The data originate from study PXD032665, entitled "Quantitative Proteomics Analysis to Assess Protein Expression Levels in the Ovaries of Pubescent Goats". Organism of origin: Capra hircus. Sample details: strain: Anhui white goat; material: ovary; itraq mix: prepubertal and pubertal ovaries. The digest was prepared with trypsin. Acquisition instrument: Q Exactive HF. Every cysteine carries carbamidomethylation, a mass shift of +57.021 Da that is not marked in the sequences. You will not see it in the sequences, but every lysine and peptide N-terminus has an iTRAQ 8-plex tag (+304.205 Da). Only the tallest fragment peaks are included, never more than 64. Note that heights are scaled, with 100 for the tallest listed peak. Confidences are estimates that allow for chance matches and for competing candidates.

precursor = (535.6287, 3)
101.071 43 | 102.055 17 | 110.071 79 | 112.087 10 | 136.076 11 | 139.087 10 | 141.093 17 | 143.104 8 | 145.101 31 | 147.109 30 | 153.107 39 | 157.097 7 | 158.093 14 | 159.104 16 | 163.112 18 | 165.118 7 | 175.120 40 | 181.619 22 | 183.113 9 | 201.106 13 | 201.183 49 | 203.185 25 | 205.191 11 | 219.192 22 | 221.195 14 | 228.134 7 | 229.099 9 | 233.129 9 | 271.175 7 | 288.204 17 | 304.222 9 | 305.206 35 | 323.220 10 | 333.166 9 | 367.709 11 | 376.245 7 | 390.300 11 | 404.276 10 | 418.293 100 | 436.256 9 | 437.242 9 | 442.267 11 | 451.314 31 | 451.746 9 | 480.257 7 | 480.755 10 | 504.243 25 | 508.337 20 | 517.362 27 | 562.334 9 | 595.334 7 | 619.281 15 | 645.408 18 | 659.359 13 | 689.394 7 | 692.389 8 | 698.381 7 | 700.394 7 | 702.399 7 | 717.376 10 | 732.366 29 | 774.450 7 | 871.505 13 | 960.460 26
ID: IVQPMIDQSNR (prob. 99%)
Monoisotopic mass: 1603.8659 Da | Error: -1.0 ppm | Backbone bonds with an ion: 5 of 10 | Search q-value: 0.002 | Neutral mass: 1603.864 Da | Order not fixed by the main ion series: I1-V2, P4-M5, D7-N10
Assigned peaks: immonium Q (101.071) | immonium R-NH3 (112.087) | y(1)-NH3 (158.093) | y(1) (175.120) | a(1) (390.300) | b(2) (517.362) | y(5) (619.281) | y(6) (732.366) | y(8) (960.460)